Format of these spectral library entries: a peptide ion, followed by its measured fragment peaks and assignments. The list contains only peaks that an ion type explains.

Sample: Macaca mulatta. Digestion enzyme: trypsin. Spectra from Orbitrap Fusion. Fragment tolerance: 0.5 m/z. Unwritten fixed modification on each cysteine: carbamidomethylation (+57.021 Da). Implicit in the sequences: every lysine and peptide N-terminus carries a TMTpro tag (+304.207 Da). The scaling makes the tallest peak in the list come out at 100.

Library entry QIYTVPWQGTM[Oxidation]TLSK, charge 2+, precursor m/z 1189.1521
538.4 50 y2+
752.6 22 y4+
881.6 34 a5+ or y5-H2O+
891.4 40 b5-H2O+
909.4 94 b5+
1006.8 42 b6+
1057.7 67 y7+
1377.7 32 b9+
1468.9 100 y10+
1625.8 37 b11+
1651.8 26 y12-NH3+
1727.1 48 b12+
1927.1 24 b14+
1945.2 28 y14+
Certainty: 99%

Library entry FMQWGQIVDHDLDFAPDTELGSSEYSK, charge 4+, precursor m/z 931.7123
451.4 23 y1+
538.3 38 y2+
539.3 8 y2+ isotope
701.5 57 y3+
702.5 17 y3+ isotope
808.9 9 y12++
830.5 19 y4+
888.0 10 b12++
918.3 10 y14++ or y22-H2O+++
1019.0 34 b14++
1054.6 100 b15++
1061.5 8 y7+
1275.6 12 b19++
Certainty: 99%

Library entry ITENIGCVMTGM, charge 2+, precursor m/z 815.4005
418.3 21 b1+
439.2 26 y4+
538.3 27 y5+
648.4 16 b3+
698.4 27 y6+
755.3 69 y7+
806.4 100 precursor-H2O++
875.6 65 b5+
876.6 25 b5+ isotope
1092.6 36 b7+
1191.7 92 b8+
1192.7 23 b8+ isotope
1212.6 28 y11+
1322.7 71 b9+
1323.8 18 b9+ isotope
Certainty: 99%